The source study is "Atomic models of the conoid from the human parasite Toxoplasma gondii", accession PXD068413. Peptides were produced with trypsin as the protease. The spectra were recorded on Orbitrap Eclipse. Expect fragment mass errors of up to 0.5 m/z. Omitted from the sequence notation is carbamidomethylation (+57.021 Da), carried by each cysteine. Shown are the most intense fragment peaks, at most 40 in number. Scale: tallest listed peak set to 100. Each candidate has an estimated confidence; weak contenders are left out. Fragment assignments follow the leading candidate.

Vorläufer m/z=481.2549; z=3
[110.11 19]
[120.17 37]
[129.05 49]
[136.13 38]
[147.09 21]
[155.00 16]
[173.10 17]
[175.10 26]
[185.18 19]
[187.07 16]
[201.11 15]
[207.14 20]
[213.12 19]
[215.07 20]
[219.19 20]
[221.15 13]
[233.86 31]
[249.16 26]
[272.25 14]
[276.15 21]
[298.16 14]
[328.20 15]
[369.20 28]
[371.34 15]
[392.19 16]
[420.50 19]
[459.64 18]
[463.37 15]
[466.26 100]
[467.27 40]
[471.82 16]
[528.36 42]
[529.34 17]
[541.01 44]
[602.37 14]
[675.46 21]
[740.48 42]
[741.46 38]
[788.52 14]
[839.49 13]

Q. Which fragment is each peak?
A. y1 at 175.10, y2 at 272.25, y3 at 369.20, y3++ at 185.18, y4 at 466.26, y4++ at 233.86, y6++ at 371.34, y9++ at 541.01, b9-H2O++ at 528.36, a2 at 219.19, imm. F at 120.17, y4 13C at 467.27

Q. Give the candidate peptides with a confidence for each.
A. M(+15.99)VDPLEFKPPPR
P(correct): 99%
Lower-ranked matches: none in contention

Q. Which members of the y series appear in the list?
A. y1, y2, y3, y4, y6 and y9.

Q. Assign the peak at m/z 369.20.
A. The peak at m/z 369.20 is the ion y3, which here means the last 3 residues (PPR), charge 1+.